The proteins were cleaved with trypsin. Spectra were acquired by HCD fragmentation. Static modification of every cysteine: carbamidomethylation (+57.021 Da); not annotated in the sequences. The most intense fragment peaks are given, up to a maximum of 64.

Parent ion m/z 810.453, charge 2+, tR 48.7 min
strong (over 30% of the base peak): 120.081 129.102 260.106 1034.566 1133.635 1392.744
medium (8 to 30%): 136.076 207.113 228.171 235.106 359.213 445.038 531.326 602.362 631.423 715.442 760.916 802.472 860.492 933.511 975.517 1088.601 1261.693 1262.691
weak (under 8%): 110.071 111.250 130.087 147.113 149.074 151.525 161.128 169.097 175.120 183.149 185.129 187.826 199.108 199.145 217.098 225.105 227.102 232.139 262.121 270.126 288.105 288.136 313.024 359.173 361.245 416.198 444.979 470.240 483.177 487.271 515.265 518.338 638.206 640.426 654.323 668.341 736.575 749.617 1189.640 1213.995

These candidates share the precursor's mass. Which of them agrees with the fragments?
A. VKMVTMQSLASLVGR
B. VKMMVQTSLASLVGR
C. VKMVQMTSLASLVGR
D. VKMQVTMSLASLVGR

The answer is VKMQVTMSLASLVGR, option D. Matches (b and y ions) = 11 for A, 11 for B, 12 for C and 15 for D.

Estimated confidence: 0.99
What each peak is:
ion	m/z
y1	175.120
y2	232.139
y5	531.326
y6	602.362
y7	715.442
y8	802.472
y9	933.511
y10	1034.566
y11	1133.635
y12	1261.693
y13	1392.744
y14++	760.916
b2	228.171
b3	359.213
b4	487.271
b4-NH3	470.240
LA internal	185.129
MQ internal	260.106
MQV internal	359.173
y12 isotope	1262.691